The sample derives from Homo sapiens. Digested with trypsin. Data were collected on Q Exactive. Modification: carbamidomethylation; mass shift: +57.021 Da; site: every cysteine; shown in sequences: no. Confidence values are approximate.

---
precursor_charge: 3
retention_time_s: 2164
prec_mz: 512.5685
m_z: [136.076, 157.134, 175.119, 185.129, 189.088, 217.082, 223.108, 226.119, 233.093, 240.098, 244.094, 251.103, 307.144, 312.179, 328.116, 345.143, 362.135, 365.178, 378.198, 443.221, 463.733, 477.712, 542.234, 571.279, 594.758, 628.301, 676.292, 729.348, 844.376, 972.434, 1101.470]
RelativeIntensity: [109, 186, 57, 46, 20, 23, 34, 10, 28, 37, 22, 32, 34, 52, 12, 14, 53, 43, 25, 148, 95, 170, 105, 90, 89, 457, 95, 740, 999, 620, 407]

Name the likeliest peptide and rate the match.
AIYSEQDTGQMHR
Confidence in the match: secure
Alternatives: none in contention

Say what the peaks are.
imm(Y) at 136.076 | a2 at 157.134 | y1 at 175.119 | b2 at 185.129 | SE-CO internal at 189.088 | SE internal at 217.082 | YS-CO internal at 223.108 | YS-H2O internal at 233.093 | QD internal at 244.094 | YS internal at 251.103 | y2 at 312.179 | SEQ internal at 345.143 | y6++ at 365.178 | y3 at 443.221 | y8-H2O++ at 477.712 | y9-H2O++ at 542.234 | y4 at 571.279 | y10++ at 594.758 | y5 at 628.301 | y11++ at 676.292 | y6 at 729.348 | y7 at 844.376 | y8 at 972.434 | y9 at 1101.470

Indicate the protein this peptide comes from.
Pyruvate carboxylase, mitochondrial (PC, P11498), residues 65 to 77.

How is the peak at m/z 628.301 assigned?
It is y5 at m/z 628.301: the last 5 residues (GQMHR), charge 1+.

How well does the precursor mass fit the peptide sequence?
theoretical_mz=512.5684; error=+0.1 ppm.